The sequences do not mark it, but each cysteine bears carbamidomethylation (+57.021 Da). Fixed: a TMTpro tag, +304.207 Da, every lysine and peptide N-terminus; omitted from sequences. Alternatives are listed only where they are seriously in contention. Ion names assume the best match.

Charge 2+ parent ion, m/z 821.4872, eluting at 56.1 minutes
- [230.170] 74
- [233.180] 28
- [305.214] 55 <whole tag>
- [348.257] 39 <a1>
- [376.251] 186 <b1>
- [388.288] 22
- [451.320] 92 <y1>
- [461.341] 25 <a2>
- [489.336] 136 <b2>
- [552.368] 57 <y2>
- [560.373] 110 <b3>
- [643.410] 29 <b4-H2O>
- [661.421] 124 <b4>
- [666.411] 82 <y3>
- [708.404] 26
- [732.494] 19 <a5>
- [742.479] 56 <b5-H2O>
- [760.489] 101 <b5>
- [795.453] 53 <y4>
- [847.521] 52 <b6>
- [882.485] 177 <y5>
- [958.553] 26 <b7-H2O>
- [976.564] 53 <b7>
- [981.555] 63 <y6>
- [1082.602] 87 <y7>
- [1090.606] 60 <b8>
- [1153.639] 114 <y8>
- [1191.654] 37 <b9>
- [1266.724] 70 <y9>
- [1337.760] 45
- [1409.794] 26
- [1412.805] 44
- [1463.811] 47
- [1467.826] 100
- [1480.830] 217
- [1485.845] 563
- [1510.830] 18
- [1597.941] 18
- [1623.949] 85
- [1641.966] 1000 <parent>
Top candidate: AIATVSENTK
Confidence in the match: 0.99
Chemical formula: C59[13C]14H126N14[15N]4O23
Share of listed intensity explained: 69%
Bond coverage: 9 of 9
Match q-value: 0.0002
Protein match: Rab GTPase-binding effector protein 1 (Rabep1, O35550)
Order not shown by the fragments: none

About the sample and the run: Material from Rattus norvegicus was analysed. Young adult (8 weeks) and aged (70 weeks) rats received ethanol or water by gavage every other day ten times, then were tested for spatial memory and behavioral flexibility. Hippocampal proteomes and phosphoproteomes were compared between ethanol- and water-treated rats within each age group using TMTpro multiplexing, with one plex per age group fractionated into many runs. Experimental condition: material: hippocampus; time: young adult (8 weeks old at start); tmt mix: ethanol gavage and water gavage rats; fraction: 5. The peptides come from proteins digested with trypsin. For these measurements the instrument was Q Exactive HF.